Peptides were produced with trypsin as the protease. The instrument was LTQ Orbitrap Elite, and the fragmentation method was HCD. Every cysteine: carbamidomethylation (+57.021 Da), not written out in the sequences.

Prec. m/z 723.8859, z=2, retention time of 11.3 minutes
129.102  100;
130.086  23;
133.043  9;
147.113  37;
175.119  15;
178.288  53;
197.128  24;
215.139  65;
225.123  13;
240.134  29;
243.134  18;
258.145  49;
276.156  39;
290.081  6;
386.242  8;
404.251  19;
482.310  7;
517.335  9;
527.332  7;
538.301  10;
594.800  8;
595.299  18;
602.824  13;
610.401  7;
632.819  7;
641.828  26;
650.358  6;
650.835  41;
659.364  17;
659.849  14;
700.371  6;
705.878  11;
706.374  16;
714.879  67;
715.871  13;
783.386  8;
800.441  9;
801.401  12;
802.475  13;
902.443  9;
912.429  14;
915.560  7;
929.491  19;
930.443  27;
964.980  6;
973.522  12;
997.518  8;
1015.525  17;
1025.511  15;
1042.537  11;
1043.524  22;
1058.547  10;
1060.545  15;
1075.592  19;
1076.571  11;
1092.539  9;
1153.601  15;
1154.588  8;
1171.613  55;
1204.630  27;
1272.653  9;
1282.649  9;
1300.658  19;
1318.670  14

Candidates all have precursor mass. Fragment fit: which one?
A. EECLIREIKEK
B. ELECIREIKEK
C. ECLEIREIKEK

Pick B, ELECIREIKEK. Number of matched b and y ions: 13 for A, 18 for B and 14 for C.

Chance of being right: 0.99
Fragment assignments: 129.102 y1-18, 130.086 y1-17, 133.043 immonium C(cam), 147.113 y1, 215.139 a2, 225.123 b2-18, 243.134 b2, 258.145 y2-18, 276.156 y2, 290.081 internal EC, 386.242 y3-18, 404.251 y3, 517.335 y4, 527.332 internal REIK, 538.301 y8^2, 602.824 y9^2, 641.828 b10-18^2, 650.358 y10-18^2, 650.835 b10^2, 659.364 y10^2, 714.879 precursor-18^2, 783.386 b6-18, 801.401 b6, 802.475 y6, 902.443 a7, 912.429 b7-18, 915.560 y7, 930.443 b7, 1015.525 a8, 1025.511 b8-18, 1043.524 b8, 1075.592 y8, 1153.601 b9-18, 1154.588 b9-17, 1171.613 b9, 1204.630 y9, 1282.649 b10-18, 1300.658 b10